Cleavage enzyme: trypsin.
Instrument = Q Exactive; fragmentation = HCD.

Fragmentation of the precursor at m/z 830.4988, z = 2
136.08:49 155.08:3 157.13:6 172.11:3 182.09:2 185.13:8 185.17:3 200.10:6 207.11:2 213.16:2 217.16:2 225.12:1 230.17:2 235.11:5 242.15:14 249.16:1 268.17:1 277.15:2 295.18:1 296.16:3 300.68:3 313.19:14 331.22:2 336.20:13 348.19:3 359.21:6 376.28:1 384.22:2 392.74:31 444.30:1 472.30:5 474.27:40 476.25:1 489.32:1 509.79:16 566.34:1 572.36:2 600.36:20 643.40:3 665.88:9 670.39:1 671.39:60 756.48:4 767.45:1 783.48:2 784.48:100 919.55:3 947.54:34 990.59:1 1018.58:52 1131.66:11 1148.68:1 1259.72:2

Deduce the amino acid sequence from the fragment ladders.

Since the precursor at m/z 830.4988 has charge 2+, its neutral mass is 1658.983 Da.

From a start of one proton (1.007), the b ions read from the N-terminal end:
b1 359.21: +358.20 = E with the terminal +229.16
b2 472.30: +113.09 = L/I
b3 600.36: +128.06 = Q
b4 671.39: +71.03 = A
b5 784.48: +113.09 = L/I
b6 947.54: +163.06 = Y
b7 1018.58: +71.04 = A
b8 1131.66: +113.08 = L/I
b9 1259.72: +128.06 = Q
Subtract the last b ion from the whole peptide (MH+, less water): 382.26 = an unassigned stretch

Result: [+229.1629]-ELQALYALQ{382.26}, incomplete where a mass is shown. L = Leu or Ile.

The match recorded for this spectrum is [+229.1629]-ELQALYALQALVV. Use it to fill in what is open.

ALVV accounts for the 382.26 gap (calc. 382.258).
Whole peptide: calculated 1658.981 Da, measured 1658.983.

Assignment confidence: 99%
Labelled peaks:
b5	784.48
b4	671.39
b7	1018.58
Y immonium	136.08
b6	947.54
b3	600.36
internal LQ	242.15
internal LQA	313.19
b8	1131.66
internal AL	185.13
internal AL-28	157.13
internal QA	200.10
b1	359.21
b2	472.30
internal YA	235.11
a5	756.48
a6	919.55
internal QA-28	172.11
a4	643.40
internal ALY	348.19
internal LV-28	185.17
intact tag	230.17
y2	217.16
internal YA-28	207.11
b9	1259.72
a3	572.36
a1	331.22
internal ALQA	384.22
internal LV	213.16
internal LY	277.15
a7	990.59
b5-17	767.45
internal QALY	476.25
a2	444.30
internal LY-28	249.16